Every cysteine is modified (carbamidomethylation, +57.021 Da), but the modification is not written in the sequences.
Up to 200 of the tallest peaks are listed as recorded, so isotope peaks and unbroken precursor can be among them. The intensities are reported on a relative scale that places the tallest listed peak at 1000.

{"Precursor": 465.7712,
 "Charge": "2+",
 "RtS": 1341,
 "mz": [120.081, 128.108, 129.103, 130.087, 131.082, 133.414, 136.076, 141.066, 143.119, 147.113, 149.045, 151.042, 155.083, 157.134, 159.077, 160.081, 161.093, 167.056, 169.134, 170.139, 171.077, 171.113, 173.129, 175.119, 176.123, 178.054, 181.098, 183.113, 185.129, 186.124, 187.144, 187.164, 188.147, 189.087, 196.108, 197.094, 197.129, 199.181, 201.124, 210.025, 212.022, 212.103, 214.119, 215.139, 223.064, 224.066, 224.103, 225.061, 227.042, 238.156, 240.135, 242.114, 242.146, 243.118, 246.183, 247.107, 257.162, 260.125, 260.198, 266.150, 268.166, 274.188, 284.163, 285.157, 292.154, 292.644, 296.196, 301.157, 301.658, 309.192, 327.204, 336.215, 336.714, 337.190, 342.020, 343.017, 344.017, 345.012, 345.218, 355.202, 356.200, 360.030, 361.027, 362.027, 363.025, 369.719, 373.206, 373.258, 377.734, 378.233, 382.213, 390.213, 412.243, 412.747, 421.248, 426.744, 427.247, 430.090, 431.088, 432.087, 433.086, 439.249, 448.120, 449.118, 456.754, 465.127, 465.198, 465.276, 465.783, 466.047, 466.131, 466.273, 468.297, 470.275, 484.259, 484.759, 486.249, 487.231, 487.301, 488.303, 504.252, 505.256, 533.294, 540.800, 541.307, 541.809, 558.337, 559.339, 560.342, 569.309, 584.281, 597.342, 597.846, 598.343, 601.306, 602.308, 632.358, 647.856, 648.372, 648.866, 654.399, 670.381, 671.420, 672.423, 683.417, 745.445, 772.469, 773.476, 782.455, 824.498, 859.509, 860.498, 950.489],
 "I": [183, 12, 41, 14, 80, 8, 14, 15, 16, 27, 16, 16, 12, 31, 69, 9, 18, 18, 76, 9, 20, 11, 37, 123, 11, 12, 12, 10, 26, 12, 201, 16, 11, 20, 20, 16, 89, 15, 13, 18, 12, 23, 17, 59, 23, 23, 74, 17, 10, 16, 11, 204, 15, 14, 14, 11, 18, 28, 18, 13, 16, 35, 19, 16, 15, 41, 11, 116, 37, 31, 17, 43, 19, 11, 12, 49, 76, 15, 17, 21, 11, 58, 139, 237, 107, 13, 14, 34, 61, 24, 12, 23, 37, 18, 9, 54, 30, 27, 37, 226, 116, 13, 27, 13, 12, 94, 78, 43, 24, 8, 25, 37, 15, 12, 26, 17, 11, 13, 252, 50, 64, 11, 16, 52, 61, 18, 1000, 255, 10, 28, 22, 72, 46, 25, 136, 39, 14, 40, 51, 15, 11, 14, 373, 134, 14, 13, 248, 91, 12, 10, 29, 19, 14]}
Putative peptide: ASTIANVVR
Confidence in the match: 99%
Modified residues: none; Molecular formula: C39H71N13O13; Monoisotopic mass: 929.5294 Da; Intensity explained: 51%; Order taken from the database: none
Identified fragments: 558.34 is y5; 671.42 is y6; 559.34 is y5 isotope; 487.30 is y4; 772.47 is y7; 242.11 is b3-H2O; 187.14 is internal-TI-CO; 672.42 is y6 isotope; 175.12 is y1; 773.48 is y7 isotope; 197.13 is internal-TI-H2O; 131.08 is a2; 159.08 is b2; 377.73 is y7-H2O 2+; 541.31 is y5-NH3; 215.14 is internal-TI; 488.30 is y4 isotope; 336.22 is y6 2+; 274.19 is y2; 373.26 is y3; 157.13 is internal-IA-CO; 859.51 is y8; 260.13 is b3; 185.13 is internal-IA; 378.23 is y7-H2O 2+ isotope; 355.20 is b4-H2O; 171.08 is internal-ST-H2O; 189.09 is internal-ST; 336.71 is y6 2+ isotope; 161.09 is internal-ST-CO; 257.16 is y2-NH3; 214.12 is internal-NV; 285.16 is internal-ANV; 141.07 is b2-H2O; 243.12 is b3-H2O isotope; 373.21 is b4; 470.28 is y4-NH3; 186.12 is internal-NV-CO; 188.15 is internal-TI-CO isotope; 176.12 is y1 isotope; 654.40 is y6-NH3; 560.34 is y5 2nd isotope; 421.25 is y8-H2O 2+; 160.08 is b2 isotope

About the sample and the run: Enzyme: trypsin. Instrument: LTQ Orbitrap Elite; fragmentation: HCD.